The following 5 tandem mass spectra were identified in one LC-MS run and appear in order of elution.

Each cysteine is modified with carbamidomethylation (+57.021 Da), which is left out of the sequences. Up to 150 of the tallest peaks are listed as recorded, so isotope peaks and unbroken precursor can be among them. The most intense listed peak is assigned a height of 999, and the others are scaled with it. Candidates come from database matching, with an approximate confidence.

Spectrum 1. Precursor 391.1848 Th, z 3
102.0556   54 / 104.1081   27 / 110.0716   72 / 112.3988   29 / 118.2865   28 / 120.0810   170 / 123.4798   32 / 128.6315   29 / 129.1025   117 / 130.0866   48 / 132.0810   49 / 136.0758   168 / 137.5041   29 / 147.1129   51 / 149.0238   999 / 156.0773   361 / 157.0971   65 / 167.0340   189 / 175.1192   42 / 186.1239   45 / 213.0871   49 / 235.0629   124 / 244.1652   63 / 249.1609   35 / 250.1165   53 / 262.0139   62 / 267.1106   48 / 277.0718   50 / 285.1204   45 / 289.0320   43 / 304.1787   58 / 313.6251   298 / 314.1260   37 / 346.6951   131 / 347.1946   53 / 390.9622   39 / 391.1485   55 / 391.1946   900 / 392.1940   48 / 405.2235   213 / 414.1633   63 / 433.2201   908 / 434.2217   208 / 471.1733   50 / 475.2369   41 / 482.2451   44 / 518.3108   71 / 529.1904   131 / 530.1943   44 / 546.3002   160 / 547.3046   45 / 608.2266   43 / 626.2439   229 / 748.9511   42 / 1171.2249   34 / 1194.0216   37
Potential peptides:
* RFEIPDEEH (confident, 99%)
Chemical formula: C51H74N14O18; Bonds covered: 7 of 8; Taxon: Homo sapiens
Annotation:
| m/z | ion |
|---|---|
| 102.0556 | imm. E |
| 110.0716 | imm. H |
| 120.0810 | imm. F |
| 156.0773 | y1 |
| 213.0871 | internal PD |
| 267.1106 | y2-H2O |
| 285.1204 | y2 |
| 304.1787 | b2 |
| 313.6251 | y5²⁺ |
| 314.1260 | y5²⁺ isotope |
| 405.2235 | a3 |
| 414.1633 | y3 |
| 433.2201 | b3 |
| 434.2217 | b3 isotope |
| 471.1733 | internal PDEE |
| 518.3108 | a4 |
| 529.1904 | y4 |
| 530.1943 | y4 isotope |
| 546.3002 | b4 |
| 547.3046 | b4 isotope |
| 626.2439 | y5 |

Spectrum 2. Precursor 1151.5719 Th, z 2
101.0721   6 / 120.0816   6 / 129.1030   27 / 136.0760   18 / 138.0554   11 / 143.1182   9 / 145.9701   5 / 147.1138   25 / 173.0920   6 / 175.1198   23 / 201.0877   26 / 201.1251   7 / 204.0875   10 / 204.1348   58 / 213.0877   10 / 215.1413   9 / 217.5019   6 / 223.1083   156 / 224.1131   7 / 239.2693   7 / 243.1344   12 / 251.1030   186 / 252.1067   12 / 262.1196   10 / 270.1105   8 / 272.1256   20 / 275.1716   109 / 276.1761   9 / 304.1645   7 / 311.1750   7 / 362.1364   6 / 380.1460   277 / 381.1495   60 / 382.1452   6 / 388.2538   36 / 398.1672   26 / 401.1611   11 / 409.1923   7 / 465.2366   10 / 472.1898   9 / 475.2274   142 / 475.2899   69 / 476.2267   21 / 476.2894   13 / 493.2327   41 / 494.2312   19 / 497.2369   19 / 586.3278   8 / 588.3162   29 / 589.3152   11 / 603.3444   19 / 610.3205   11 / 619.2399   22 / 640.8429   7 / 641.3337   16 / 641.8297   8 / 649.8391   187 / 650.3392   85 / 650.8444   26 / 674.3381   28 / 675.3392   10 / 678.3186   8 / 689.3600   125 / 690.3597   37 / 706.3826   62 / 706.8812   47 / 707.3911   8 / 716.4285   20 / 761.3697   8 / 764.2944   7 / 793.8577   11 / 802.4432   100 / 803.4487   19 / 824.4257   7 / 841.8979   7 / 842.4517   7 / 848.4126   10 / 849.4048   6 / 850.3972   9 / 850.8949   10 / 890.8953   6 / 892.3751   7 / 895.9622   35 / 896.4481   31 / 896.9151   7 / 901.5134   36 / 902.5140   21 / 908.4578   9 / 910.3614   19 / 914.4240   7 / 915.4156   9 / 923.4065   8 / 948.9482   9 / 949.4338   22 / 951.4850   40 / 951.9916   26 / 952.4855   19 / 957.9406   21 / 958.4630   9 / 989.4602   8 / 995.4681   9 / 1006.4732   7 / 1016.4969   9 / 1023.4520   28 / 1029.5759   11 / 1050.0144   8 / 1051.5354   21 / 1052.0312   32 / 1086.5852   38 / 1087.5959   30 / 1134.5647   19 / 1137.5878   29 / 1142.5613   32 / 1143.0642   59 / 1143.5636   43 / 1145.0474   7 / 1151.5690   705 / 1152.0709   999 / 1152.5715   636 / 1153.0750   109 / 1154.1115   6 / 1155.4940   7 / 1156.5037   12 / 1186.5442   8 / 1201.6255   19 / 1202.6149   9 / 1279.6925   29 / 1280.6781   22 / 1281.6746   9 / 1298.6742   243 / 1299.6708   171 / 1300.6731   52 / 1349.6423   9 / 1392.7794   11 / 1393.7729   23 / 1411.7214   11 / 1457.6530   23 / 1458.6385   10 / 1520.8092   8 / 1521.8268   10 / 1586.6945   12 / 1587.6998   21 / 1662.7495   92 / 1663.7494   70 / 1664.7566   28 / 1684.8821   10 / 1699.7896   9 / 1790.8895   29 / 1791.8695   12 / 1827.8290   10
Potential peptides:
* [Acetyl]-SPERSYELPDGQVITIGNER (confident, 99%)
Chemical formula: C98H156N28O36; Bonds covered: 13 of 19; Taxon: Homo sapiens
Annotation:
| m/z | ion |
|---|---|
| 101.0721 | imm. Q |
| 136.0760 | imm. Y |
| 175.1198 | y1 |
| 270.1105 | internal PDG |
| 304.1645 | y2 |
| 362.1364 | internal SYE-H2O |
| 380.1460 | internal SYE |
| 381.1495 | internal SYE isotope |
| 398.1672 | internal PDGQ |
| 475.2274 | y4 |
| 476.2267 | y4 isotope |
| 493.2327 | internal SYEL |
| 494.2312 | internal SYEL isotope |
| 497.2369 | internal PDGQV |
| 588.3162 | y5 |
| 589.3152 | y5 isotope |
| 610.3205 | internal PDGQVI |
| 640.8429 | y12-H2O²⁺ |
| 641.3337 | y12-NH3²⁺ |
| 641.8297 | y12-NH3²⁺ isotope |
| 649.8391 | y12²⁺ |
| 650.3392 | y12²⁺ isotope |
| 650.8444 | y12²⁺ 2nd isotope |
| 689.3600 | y6 |
| 690.3597 | y6 isotope |
| 706.3826 | y13²⁺ |
| 706.8812 | y13²⁺ isotope |
| 802.4432 | y7 |
| 803.4487 | y7 isotope |
| 849.4048 | b15-NH3²⁺ |
| 895.9622 | y16²⁺ |
| 901.5134 | y8 |
| 902.5140 | y8 isotope |
| 1029.5759 | y9 |
| 1086.5852 | y10 |
| 1087.5959 | y10 isotope |
| 1142.5613 | prec-H2O²⁺ |
| 1143.0642 | prec-NH3²⁺ |
| 1143.5636 | prec-NH3²⁺ isotope |
| 1151.5690 | prec²⁺ |
| 1152.0709 | prec²⁺ isotope |
| 1152.5715 | prec²⁺ 2nd isotope |
| 1153.0750 | prec²⁺ 3rd isotope |
| 1201.6255 | y11 |
| 1280.6781 | y12-H2O |
| 1281.6746 | y12-H2O isotope |
| 1298.6742 | y12 |
| 1299.6708 | y12 isotope |
| 1300.6731 | y12 2nd isotope |
| 1790.8895 | y16 |

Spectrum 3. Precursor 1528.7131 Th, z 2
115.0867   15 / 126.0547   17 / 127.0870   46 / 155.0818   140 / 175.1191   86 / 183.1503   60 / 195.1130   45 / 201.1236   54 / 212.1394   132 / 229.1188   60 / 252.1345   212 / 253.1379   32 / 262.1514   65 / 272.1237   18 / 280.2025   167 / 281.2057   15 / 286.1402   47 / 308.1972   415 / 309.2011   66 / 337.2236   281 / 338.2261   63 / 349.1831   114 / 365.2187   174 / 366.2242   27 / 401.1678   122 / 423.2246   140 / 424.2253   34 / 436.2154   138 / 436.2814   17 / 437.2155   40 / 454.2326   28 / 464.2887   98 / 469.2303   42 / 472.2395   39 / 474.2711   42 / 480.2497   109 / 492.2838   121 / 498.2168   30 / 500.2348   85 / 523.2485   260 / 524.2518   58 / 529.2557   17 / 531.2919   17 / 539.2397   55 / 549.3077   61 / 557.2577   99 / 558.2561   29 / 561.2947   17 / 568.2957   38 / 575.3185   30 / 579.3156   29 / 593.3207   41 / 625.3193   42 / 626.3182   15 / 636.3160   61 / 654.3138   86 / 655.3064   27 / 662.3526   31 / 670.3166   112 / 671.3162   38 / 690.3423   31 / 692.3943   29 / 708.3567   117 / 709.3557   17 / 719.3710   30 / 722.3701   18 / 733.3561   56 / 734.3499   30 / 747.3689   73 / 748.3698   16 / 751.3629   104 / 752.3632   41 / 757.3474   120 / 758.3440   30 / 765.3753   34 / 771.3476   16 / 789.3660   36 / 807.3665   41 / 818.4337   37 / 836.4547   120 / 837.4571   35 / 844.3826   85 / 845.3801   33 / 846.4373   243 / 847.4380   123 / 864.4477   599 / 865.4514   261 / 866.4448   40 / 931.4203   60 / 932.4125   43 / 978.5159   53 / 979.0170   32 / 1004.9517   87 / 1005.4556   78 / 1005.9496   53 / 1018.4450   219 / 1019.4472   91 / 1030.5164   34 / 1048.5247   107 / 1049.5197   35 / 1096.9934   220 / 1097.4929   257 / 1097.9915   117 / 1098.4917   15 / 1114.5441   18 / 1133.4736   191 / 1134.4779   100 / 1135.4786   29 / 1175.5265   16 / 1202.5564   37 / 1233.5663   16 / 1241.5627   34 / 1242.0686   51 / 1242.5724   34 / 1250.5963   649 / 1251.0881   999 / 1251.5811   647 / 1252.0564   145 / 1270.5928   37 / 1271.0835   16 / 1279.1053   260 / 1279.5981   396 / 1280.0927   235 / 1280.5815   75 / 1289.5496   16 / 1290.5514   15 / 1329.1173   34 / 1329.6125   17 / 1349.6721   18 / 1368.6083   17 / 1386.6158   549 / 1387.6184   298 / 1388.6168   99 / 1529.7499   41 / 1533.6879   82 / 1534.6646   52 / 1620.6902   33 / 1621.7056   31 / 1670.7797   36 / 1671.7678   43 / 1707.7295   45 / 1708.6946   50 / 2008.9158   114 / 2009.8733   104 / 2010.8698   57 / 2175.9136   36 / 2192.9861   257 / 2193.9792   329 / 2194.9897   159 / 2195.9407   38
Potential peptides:
* DLGDVGPPIPSPGFSSFPGVDSSSSFSSSSR (confident, 99%)
Chemical formula: C133H198N34O49; Bonds covered: 24 of 30; Taxon: Homo sapiens
Annotation:
| m/z | ion |
|---|---|
| 127.0870 | internal GP-CO |
| 155.0818 | internal GP |
| 175.1191 | y1 |
| 195.1130 | internal PP |
| 201.1236 | a2 |
| 229.1188 | b2 |
| 252.1345 | internal GPP |
| 253.1379 | internal GPP isotope |
| 262.1514 | y2 |
| 272.1237 | internal GDV |
| 286.1402 | b3 |
| 308.1972 | internal PPI |
| 309.2011 | internal PPI isotope |
| 349.1831 | y3 |
| 365.2187 | internal GPPI |
| 366.2242 | internal GPPI isotope |
| 401.1678 | b4 |
| 436.2154 | y4 |
| 437.2155 | y4 isotope |
| 472.2395 | a5 |
| 492.2838 | internal PPIPS |
| 500.2348 | b5 |
| 523.2485 | y5 |
| 524.2518 | y5 isotope |
| 549.3077 | internal PIPSPG |
| 557.2577 | b6 |
| 558.2561 | b6 isotope |
| 626.3182 | a7 |
| 654.3138 | b7 |
| 670.3166 | y6 |
| 671.3162 | y6 isotope |
| 733.3561 | b8-H2O |
| 751.3629 | b8 |
| 752.3632 | b8 isotope |
| 757.3474 | y7 |
| 758.3440 | y7 isotope |
| 836.4547 | a9 |
| 837.4571 | a9 isotope |
| 844.3826 | y8 |
| 845.3801 | y8 isotope |
| 846.4373 | b9-H2O |
| 847.4380 | b9-H2O isotope |
| 864.4477 | b9 |
| 865.4514 | b9 isotope |
| 931.4203 | y9 |
| 1004.9517 | y20²⁺ |
| 1005.4556 | y20²⁺ isotope |
| 1005.9496 | y20²⁺ 2nd isotope |
| 1018.4450 | y10 |
| 1019.4472 | y10 isotope |
| 1030.5164 | b11-H2O |
| 1048.5247 | b11 |
| 1049.5197 | b11 isotope |
| 1096.9934 | y22²⁺ |
| 1097.4929 | y22²⁺ isotope |
| 1097.9915 | y22²⁺ 2nd isotope |
| 1098.4917 | y22²⁺ 3rd isotope |
| 1133.4736 | y11 |
| 1134.4779 | y11 isotope |
| 1135.4786 | y11 2nd isotope |
| 1250.5963 | y25²⁺ |
| 1251.0881 | y25²⁺ isotope |
| 1251.5811 | y25²⁺ 2nd isotope |
| 1270.5928 | y26-NH3²⁺ |
| 1271.0835 | y26-NH3²⁺ isotope |
| 1279.1053 | y26²⁺ |
| 1279.5981 | y26²⁺ isotope |
| 1280.0927 | y26²⁺ 2nd isotope |
| 1289.5496 | y13 |
| 1290.5514 | y13 isotope |
| 1349.6721 | b14 |
| 1368.6083 | y14-H2O |
| 1386.6158 | y14 |
| 1387.6184 | y14 isotope |
| 1388.6168 | y14 2nd isotope |
| 1533.6879 | y15 |
| 2192.9861 | y22 |
| 2193.9792 | y22 isotope |
| 2194.9897 | y22 2nd isotope |

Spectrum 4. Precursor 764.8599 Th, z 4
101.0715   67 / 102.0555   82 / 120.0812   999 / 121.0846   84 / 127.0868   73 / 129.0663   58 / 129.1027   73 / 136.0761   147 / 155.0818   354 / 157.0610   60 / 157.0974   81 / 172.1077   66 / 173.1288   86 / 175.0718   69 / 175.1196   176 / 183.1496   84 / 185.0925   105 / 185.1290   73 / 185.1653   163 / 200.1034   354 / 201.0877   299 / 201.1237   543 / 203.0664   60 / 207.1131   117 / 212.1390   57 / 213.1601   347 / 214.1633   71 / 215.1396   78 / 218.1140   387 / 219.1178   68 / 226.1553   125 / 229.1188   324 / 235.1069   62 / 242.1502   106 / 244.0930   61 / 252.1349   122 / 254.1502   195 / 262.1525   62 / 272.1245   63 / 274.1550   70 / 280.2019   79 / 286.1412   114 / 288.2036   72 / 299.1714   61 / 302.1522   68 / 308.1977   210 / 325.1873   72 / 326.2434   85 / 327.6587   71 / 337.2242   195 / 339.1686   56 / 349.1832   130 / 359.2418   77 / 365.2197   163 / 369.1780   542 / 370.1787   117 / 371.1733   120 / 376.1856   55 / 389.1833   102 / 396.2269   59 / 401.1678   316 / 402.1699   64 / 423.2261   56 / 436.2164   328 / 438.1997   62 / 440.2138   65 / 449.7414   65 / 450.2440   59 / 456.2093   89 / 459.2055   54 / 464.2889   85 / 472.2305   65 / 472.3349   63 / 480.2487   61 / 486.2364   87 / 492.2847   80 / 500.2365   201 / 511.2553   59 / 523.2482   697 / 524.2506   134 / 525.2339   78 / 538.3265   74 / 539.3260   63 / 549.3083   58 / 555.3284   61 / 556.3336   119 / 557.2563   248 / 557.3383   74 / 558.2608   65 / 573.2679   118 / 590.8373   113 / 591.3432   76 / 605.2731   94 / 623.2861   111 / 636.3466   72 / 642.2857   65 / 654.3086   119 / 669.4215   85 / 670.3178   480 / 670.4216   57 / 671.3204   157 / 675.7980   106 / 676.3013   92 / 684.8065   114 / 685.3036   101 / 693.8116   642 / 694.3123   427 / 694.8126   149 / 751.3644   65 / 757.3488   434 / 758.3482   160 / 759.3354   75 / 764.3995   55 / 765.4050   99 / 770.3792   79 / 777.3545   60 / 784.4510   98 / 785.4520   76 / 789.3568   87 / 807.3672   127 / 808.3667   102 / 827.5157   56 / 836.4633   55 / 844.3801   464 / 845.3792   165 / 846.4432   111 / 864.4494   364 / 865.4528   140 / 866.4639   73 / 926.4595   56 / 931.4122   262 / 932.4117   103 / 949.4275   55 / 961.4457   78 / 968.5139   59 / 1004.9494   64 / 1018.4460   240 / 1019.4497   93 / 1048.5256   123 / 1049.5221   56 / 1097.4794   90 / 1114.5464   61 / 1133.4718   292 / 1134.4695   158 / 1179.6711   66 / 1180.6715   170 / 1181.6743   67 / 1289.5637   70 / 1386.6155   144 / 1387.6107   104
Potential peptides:
* DLGDVGPPIPSPGFSSFPGVDSSSSFSSSSR (confident, 99%)
Chemical formula: C133H198N34O49; Bonds covered: 22 of 30; Taxon: Homo sapiens
Annotation:
| m/z | ion |
|---|---|
| 120.0812 | imm. F |
| 121.0846 | imm. F isotope |
| 127.0868 | internal GP-CO |
| 129.1027 | internal VG-CO |
| 155.0818 | internal GP |
| 157.0610 | internal SS-H2O |
| 157.0974 | internal VG |
| 175.0718 | internal SS |
| 175.1196 | y1 |
| 185.0925 | internal PS |
| 201.1237 | a2 |
| 203.0664 | internal DS |
| 207.1131 | internal FS-CO |
| 229.1188 | b2 |
| 235.1069 | internal FS |
| 252.1349 | internal GPP |
| 254.1502 | internal VGP |
| 262.1525 | y2 |
| 272.1245 | internal GDV |
| 286.1412 | b3 |
| 302.1522 | internal PGF |
| 308.1977 | internal PPI |
| 339.1686 | internal PSPG |
| 349.1832 | y3 |
| 365.2197 | internal GPPI |
| 369.1780 | internal DVGP |
| 370.1787 | internal DVGP isotope |
| 389.1833 | internal SPGF |
| 401.1678 | b4 |
| 402.1699 | b4 isotope |
| 436.2164 | y4 |
| 456.2093 | internal PGVDS |
| 486.2364 | internal PSPGF |
| 492.2847 | internal PPIPS |
| 500.2365 | b5 |
| 523.2482 | y5 |
| 524.2506 | y5 isotope |
| 549.3083 | internal PIPSPG |
| 557.2563 | b6 |
| 558.2608 | b6 isotope |
| 573.2679 | internal PSPGFS |
| 623.2861 | internal PGFSSF |
| 654.3086 | b7 |
| 670.3178 | y6 |
| 671.3204 | y6 isotope |
| 684.8065 | y14-H2O²⁺ |
| 685.3036 | y14-H2O²⁺ isotope |
| 693.8116 | y14²⁺ |
| 694.3123 | y14²⁺ isotope |
| 694.8126 | y14²⁺ 2nd isotope |
| 751.3644 | b8 |
| 757.3488 | y7 |
| 758.3482 | y7 isotope |
| 844.3801 | y8 |
| 845.3792 | y8 isotope |
| 846.4432 | b9-H2O |
| 864.4494 | b9 |
| 865.4528 | b9 isotope |
| 866.4639 | b9 2nd isotope |
| 931.4122 | y9 |
| 932.4117 | y9 isotope |
| 1004.9494 | y20²⁺ |
| 1018.4460 | y10 |
| 1019.4497 | y10 isotope |
| 1048.5256 | b11 |
| 1049.5221 | b11 isotope |
| 1133.4718 | y11 |
| 1134.4695 | y11 isotope |
| 1289.5637 | y13 |
| 1386.6155 | y14 |
| 1387.6107 | y14 isotope |

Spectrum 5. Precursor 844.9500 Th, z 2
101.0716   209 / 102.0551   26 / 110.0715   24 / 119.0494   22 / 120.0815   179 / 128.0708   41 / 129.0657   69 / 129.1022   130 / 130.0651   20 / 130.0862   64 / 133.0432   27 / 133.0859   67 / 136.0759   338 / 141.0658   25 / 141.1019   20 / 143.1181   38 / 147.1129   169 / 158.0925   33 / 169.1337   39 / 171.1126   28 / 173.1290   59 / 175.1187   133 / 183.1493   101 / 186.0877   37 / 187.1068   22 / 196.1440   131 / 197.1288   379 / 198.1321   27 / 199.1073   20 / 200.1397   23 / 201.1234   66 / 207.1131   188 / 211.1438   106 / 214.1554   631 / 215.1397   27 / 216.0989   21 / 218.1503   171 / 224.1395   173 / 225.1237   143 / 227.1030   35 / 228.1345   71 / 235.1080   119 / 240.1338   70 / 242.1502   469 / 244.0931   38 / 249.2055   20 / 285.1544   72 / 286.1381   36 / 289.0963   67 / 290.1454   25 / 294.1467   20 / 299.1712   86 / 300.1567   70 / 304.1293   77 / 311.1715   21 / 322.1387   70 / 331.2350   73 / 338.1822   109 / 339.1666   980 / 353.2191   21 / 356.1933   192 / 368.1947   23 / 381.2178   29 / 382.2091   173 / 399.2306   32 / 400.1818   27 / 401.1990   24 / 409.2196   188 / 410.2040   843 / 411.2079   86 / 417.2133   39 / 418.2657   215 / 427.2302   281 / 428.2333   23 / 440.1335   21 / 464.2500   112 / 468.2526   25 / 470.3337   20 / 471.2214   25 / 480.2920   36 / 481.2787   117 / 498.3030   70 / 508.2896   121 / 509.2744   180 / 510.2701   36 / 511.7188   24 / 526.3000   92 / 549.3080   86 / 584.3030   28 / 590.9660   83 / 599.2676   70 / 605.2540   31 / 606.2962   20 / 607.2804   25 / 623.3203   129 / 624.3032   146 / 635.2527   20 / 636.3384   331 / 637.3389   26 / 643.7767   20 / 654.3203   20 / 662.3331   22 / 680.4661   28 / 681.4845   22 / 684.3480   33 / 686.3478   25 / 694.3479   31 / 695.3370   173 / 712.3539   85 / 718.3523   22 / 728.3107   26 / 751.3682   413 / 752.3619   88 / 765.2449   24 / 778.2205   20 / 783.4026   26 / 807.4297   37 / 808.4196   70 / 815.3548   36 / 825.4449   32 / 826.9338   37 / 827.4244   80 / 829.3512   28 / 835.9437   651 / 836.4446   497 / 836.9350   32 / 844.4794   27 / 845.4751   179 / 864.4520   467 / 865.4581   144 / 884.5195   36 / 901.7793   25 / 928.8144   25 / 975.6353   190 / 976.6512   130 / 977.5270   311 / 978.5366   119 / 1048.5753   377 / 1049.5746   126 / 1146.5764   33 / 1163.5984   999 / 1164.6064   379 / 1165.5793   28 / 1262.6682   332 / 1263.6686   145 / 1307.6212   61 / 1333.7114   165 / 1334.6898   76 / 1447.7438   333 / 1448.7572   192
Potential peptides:
* QLNAVDALIDSMSLAK (confident, 99%)
Chemical formula: C72H125N19O25S; Bonds covered: 14 of 15; Taxon: Homo sapiens
Annotation:
| m/z | ion |
|---|---|
| 101.0716 | a1 |
| 129.1022 | y1-H2O |
| 130.0862 | y1-NH3 |
| 143.1181 | internal AV-CO |
| 147.1129 | y1 |
| 158.0925 | internal NA-CO |
| 171.1126 | internal AV |
| 186.0877 | internal NA |
| 200.1397 | y2-H2O |
| 201.1234 | y2-NH3 |
| 214.1554 | a2 |
| 218.1503 | y2 |
| 224.1395 | b2-H2O |
| 225.1237 | b2-NH3 |
| 228.1345 | internal LN |
| 242.1502 | b2 |
| 285.1544 | internal NAV |
| 286.1381 | internal AVD |
| 299.1712 | internal LNA |
| 300.1567 | internal DAL |
| 331.2350 | y3 |
| 338.1822 | b3-H2O |
| 339.1666 | b3-NH3 |
| 356.1933 | b3 |
| 400.1818 | internal NAVD |
| 409.2196 | b4-H2O |
| 410.2040 | b4-NH3 |
| 411.2079 | b4-NH3 isotope |
| 418.2657 | y4 |
| 427.2302 | b4 |
| 428.2333 | b4 isotope |
| 498.3030 | a5 |
| 508.2896 | b5-H2O |
| 509.2744 | b5-NH3 |
| 526.3000 | b5 |
| 549.3080 | y5 |
| 623.3203 | b6-H2O |
| 624.3032 | b6-NH3 |
| 636.3384 | y6 |
| 637.3389 | y6 isotope |
| 694.3479 | b7-H2O |
| 695.3370 | b7-NH3 |
| 751.3682 | y7 |
| 807.4297 | b8-H2O |
| 808.4196 | b8-NH3 |
| 825.4449 | b8 |
| 835.9437 | prec-H2O²⁺ |
| 836.4446 | prec-H2O²⁺ isotope |
| 864.4520 | y8 |
| 865.4581 | y8 isotope |
| 977.5270 | y9 |
| 978.5366 | y9 isotope |
| 1048.5753 | y10 |
| 1049.5746 | y10 isotope |
| 1146.5764 | y11-NH3 |
| 1163.5984 | y11 |
| 1164.6064 | y11 isotope |
| 1262.6682 | y12 |
| 1263.6686 | y12 isotope |
| 1333.7114 | y13 |
| 1447.7438 | y14 |
| 1448.7572 | y14 isotope |

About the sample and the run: The sample originates from Homo sapiens. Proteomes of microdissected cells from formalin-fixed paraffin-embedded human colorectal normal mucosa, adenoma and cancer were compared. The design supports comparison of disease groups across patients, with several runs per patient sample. Conditions of this sample: material: colorectal tissue, microdissected cells (FFPE); clinical group: adenoma. The fragments were produced by HCD.